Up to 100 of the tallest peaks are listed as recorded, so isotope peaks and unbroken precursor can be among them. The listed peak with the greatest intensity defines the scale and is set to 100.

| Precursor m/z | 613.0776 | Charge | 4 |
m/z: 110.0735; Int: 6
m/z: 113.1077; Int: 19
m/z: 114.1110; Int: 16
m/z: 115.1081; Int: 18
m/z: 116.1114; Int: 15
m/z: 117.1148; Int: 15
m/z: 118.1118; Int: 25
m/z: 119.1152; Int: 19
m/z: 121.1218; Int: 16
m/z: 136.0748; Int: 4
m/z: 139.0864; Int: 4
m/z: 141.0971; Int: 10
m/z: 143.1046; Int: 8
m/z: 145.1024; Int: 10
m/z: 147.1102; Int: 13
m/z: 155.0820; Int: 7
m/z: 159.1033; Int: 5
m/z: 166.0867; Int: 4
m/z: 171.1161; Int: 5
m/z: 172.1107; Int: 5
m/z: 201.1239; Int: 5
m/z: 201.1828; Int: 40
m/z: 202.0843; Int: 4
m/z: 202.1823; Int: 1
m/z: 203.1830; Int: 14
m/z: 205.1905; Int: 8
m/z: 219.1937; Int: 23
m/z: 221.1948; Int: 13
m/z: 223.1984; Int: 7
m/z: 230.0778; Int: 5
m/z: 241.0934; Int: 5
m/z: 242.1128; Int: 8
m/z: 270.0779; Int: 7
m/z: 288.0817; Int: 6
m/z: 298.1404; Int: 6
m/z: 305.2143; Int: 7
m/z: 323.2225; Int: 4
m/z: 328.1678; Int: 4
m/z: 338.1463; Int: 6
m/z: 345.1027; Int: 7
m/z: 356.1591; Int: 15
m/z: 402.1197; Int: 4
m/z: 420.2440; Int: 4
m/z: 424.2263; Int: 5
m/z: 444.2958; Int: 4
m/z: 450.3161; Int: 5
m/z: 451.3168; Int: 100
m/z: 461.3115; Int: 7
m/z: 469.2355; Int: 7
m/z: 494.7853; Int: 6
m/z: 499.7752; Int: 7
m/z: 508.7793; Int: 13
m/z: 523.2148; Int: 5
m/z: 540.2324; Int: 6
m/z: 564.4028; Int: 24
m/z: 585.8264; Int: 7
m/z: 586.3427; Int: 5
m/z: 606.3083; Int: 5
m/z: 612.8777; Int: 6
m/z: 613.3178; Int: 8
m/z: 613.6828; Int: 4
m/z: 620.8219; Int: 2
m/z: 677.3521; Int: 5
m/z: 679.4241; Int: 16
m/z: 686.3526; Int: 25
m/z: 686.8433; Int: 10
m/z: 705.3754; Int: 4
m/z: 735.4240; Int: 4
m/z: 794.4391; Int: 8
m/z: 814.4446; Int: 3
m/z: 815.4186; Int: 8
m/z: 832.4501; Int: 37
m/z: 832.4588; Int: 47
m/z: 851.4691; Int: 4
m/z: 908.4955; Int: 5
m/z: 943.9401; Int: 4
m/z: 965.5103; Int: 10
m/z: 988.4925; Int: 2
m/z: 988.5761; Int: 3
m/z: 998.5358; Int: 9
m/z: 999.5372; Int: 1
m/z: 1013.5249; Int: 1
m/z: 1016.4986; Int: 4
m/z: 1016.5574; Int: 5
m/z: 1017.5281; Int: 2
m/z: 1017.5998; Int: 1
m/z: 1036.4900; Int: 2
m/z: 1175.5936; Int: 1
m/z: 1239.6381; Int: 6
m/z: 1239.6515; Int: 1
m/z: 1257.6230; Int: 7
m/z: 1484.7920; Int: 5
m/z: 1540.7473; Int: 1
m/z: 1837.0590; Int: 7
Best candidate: (+304.21)-RQQDPSPGSNLGGGDDLK(+304.21)
Est. probability: 99%
Other possibilities: none found
PTMs: an iTRAQ 8-plex tag on the N-terminus and an iTRAQ 8-plex tag on K18
Chemical formula: C88[13C]14H169N31[15N]2O36
Calculated monoisotopic mass: 2448.2818 Da
Mass error: -0.2 ppm
Matched intensity: 56%
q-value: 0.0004
Protein match: Isoform 2 of Core-binding factor subunit beta (CBFB, Q13951-2)
Species: Homo sapiens
Precursor neutral mass: 2448.281 Da
Order taken from the database: Q2-D4, P5-S6, P7-S9, G14-D15
Marked peaks: tag reporter (113.1077), tag reporter (114.1110), tag reporter (115.1081), tag reporter (116.1114), tag reporter (117.1148), tag reporter (118.1118), tag reporter (119.1152), tag reporter (121.1218), internal PG (155.0820), internal GGD (230.0778), internal SPG (242.1128), internal GDD (288.0817), whole tag (305.2143), internal GGDD (345.1027), internal PGSN (356.1591), y1 (451.3168), b1 (461.3115), b6-H2O++ (499.7752), b6++ (508.7793), y2 (564.4028), b9-NH3++ (620.8219), b10-H2O++ (677.3521), y3 (679.4241), b10++ (686.3526), b4-H2O (814.4446), b4-NH3 (815.4186), b4 (832.4588), y5 (851.4691), y6 (908.4955), y7 (965.5103), b6-H2O (998.5358), b6-H2O iso1 (999.5372), b6 (1016.5574), b9-H2O (1239.6381), b9 (1257.6230), b11 (1484.7920)

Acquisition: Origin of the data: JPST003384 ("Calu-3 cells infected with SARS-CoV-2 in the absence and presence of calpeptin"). The sample material stems from Homo sapiens. Sample details: strain: Calu-3; material: cells. The proteins were cleaved with trypsin. Acquisition instrument: TripleTOF 5600.